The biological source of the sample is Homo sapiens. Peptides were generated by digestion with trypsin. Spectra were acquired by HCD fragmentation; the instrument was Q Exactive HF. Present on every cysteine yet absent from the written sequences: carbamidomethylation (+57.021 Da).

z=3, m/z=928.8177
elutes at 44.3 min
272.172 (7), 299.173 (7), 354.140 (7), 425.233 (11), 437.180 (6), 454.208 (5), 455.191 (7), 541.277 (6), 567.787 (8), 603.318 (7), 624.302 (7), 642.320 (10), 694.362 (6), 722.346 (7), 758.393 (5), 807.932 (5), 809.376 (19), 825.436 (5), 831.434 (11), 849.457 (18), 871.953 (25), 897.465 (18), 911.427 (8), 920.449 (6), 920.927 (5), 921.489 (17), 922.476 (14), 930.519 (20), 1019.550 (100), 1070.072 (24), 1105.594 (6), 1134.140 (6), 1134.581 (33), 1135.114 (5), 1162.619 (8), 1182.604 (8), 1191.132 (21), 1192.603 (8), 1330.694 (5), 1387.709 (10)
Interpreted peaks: none
Interpretation: unassigned
Observed mass: 2783.431 Da